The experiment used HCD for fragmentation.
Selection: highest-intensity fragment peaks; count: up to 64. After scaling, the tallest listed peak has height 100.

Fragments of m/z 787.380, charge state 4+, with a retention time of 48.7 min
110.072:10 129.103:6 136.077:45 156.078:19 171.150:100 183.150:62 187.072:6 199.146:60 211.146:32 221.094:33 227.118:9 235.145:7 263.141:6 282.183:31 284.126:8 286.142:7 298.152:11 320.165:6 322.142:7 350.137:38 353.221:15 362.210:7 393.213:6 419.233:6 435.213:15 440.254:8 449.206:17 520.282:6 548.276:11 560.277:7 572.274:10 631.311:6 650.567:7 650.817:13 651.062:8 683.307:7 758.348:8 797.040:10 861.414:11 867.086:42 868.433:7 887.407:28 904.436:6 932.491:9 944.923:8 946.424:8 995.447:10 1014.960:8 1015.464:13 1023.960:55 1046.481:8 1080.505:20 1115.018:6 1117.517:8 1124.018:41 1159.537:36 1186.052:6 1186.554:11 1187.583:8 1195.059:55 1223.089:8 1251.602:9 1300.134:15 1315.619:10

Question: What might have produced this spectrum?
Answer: VVYGEPIAASLGTDGTHYWNKEWHHAAH (confident)

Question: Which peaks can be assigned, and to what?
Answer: 171.150 a_2+; 183.150 int(PI-CO); 199.146 b_2+; 1195.059 y_21++; 1023.960 y_17++; 136.077 imm(Y); 867.086 y_23+++; 1124.018 y_19++; 350.137 int(YGE); 1159.537 y_20++; 221.094 int(YG); 211.146 int(PI); 282.183 int(PIA); 1080.505 y_18++; 156.078 y_1+; 449.206 int(VYGE); 1300.134 y_23++; 353.221 int(PIAA); 435.213 y_4+; 1015.464 y_17-H2O++ iso1; 1186.554 y_21-H2O++ iso1; 298.152 y_3+; 548.276 b_5+; 995.447 y_16++; 797.040 y_21+++; 1315.619 y_10+; 572.274 y_5+; 110.072 imm(H); 227.118 y_2+; 1251.602 y_22++; 1014.960 y_17-H2O++; 284.126 int(GEP); 758.348 y_6+; 440.254 int(PIAAS); 944.923 y_15++; 362.210 b_3+; 235.145 int(VY-CO); 1186.052 y_21-H2O++; 320.165 int(VYG); 187.072 int(GE); 520.282 a_5+; 1115.018 y_19-H2O++; 419.233 b_4+; 263.141 int(VY)

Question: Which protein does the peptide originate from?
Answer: Dihydropyrimidinase (DPYS, Q14117), residues 267 to 294.